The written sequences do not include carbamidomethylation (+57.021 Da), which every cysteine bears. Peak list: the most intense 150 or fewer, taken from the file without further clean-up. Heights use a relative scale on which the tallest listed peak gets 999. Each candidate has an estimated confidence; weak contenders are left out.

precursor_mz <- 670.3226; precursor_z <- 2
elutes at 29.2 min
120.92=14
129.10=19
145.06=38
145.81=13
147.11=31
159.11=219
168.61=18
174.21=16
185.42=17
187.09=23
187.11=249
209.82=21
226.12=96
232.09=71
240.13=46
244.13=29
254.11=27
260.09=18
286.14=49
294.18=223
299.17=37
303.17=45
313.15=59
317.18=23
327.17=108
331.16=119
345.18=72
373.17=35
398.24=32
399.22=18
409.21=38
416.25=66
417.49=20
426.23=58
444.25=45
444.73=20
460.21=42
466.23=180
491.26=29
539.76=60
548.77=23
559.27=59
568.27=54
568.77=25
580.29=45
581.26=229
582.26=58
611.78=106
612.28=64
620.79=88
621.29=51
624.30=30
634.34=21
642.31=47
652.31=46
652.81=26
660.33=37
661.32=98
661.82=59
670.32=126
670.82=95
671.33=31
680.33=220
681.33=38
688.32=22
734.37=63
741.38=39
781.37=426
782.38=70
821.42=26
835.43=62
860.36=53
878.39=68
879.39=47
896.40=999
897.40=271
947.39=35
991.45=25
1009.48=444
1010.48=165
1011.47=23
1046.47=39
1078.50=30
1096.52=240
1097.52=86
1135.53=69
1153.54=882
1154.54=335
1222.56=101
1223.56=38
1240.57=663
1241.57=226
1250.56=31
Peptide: VSGSLN(deam)TVDGN(deam)FK - 0.99
Mods: deamidation on N6 and deamidation on N11
Molecular formula: C57H90N14O23
Calculated mass: 1338.6303 Da
Share of listed intensity explained: 88%
Backbone bonds with an ion: 12 of 12
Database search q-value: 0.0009
Protein's organism: Ferrimicrobium acidiphilum
Observed mass: 1338.631 Da
Order not fixed by the main ion series: none
Labelled peaks:
896.40 → y8
1153.54 → y11
1240.57 → y12
1009.48 → y9
781.37 → y7
1154.54 → y11 iso1
897.40 → y8 iso1
187.11 → b2
1096.52 → y10
581.26 → y5
1241.57 → y12 iso1
294.18 → y2
680.33 → y6
159.11 → a2
466.23 → y4
1010.48 → y9 iso1
670.32 → precursor++
331.16 → b4
611.78 → y12-H2O++
1222.56 → y12-H2O
661.32 → precursor-H2O++
226.12 → b3-H2O
670.82 → precursor++ iso1
620.79 → y12++
1097.52 → y10 iso1
345.18 → internal SGSL
232.09 → internal SGS
782.38 → y7 iso1
1135.53 → y11-H2O
878.39 → y8-H2O
416.25 → a5
612.28 → y12-H2O++ iso1
539.76 → y10-H2O++
661.82 → precursor-H2O++ iso1
313.15 → b4-H2O
559.27 → b6
582.26 → y5 iso1
426.23 → b5-H2O
568.27 → y11-H2O++
621.29 → y12++ iso1
642.31 → b7-H2O
879.39 → y8-H2O iso1
444.25 → b5
303.17 → a4
741.38 → b8-H2O
1046.47 → b11
145.06 → internal SG
681.33 → y6 iso1
409.21 → y3
1223.56 → y12-H2O iso1
660.33 → b7
373.17 → internal GSLN(deam)
671.33 → precursor++ iso2
147.11 → y1
1078.50 → y10-H2O
244.13 → b3
568.77 → y11-H2O++ iso1
129.10 → y1-H2O

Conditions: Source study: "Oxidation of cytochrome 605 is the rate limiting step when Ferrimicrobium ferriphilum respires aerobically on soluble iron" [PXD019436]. The sample was sourced from Ferrimicrobium acidiphilum DSM 19497. Peptides were generated by digestion with trypsin. These are HCD spectra acquired on Orbitrap Fusion.